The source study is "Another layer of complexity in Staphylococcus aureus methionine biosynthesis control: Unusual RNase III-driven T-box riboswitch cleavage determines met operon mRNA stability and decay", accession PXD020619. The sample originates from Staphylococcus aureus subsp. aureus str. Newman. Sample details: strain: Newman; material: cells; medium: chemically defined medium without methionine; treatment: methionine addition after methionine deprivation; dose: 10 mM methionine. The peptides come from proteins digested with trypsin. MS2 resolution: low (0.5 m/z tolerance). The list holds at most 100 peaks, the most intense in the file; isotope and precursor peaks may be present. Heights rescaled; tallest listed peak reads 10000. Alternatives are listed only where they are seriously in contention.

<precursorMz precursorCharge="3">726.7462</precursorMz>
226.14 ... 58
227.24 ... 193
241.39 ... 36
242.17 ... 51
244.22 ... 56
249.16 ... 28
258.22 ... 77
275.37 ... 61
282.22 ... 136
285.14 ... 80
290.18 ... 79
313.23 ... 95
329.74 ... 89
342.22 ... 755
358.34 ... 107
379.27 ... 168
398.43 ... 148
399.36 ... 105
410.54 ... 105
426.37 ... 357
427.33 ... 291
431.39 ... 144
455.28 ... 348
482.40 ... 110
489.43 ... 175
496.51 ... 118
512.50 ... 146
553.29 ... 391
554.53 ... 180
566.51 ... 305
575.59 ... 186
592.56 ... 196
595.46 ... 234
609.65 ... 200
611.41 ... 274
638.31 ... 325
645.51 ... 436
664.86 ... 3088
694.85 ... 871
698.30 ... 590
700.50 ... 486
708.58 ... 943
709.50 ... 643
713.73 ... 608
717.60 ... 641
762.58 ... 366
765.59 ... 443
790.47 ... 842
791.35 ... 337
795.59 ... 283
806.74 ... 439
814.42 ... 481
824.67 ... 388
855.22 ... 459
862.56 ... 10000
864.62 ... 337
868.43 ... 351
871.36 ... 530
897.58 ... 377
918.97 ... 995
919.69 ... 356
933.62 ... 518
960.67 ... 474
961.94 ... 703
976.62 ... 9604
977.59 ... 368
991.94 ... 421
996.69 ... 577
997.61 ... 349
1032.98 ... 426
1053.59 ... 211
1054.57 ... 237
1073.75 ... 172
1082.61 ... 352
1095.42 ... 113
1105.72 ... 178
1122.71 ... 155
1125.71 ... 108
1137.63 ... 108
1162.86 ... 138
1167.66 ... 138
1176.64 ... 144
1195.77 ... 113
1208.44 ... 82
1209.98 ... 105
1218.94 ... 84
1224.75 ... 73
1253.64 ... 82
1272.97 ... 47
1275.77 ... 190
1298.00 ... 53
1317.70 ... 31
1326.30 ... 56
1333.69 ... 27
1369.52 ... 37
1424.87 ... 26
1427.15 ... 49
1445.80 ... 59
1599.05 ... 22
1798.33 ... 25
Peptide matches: {"IK(+8)ENSDVLVVIGIGGSYLGAR(+10)": "probable"}
PTMs: a heavy SILAC label on K2 and a heavy SILAC label on R21
Formula: C84[13C]12H162N20[15N]6O30
Calculated monoisotopic mass: 2177.2175 Da
Bond coverage: 9 of 20
Protein: Glucose-6-phosphate isomerase (pgi, A6QFH3)
Protein positions: 69-89
Taxon: Staphylococcus aureus
Neutral mass: 2177.217 Da
Stretches of unproven order: K2-V10, G14-S16, A20-R21
Peak annotations: y4 (426.37) | b10 2+ (553.29) | b12 2+ (638.31) | b13 2+ (694.85) | y8 (790.47) | y8 M+1 (791.35) | b16 2+ (795.59) | b18 2+ (933.62) | y10 (960.67) | b19 2+ (961.94) | y20 2+ (1032.98)